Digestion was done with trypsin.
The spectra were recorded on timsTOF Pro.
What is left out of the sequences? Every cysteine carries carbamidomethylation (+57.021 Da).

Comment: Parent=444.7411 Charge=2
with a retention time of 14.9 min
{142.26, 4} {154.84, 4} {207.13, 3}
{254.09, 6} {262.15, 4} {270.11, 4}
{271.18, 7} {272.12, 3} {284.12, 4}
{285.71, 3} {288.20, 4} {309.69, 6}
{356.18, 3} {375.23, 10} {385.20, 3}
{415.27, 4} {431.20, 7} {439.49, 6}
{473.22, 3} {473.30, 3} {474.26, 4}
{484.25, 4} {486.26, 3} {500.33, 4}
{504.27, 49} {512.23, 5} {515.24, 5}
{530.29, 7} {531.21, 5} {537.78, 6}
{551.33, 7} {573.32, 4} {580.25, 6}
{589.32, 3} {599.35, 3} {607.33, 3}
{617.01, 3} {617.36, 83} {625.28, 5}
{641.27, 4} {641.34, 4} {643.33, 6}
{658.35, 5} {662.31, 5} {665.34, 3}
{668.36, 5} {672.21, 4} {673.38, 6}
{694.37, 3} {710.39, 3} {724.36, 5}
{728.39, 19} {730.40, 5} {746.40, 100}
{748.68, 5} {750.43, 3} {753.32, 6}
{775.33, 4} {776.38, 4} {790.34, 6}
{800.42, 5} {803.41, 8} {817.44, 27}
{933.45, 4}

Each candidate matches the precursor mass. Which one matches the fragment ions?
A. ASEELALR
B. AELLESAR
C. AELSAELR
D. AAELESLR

Option D.

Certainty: confident, 99%
Peak labels: y(2) +LR (288.20); y(3) +S (375.23); y(4) +E (504.27); y(5) +L (617.36); y(6) +E (746.40); y(7) +A (817.44); b(3) +AAE (272.12); b(4) +L (385.20); y(2)-17 (271.18); y(4)-18 (486.26); y(5)-18 (599.35); y(6)-18 (728.39); y(7)-17 (800.42)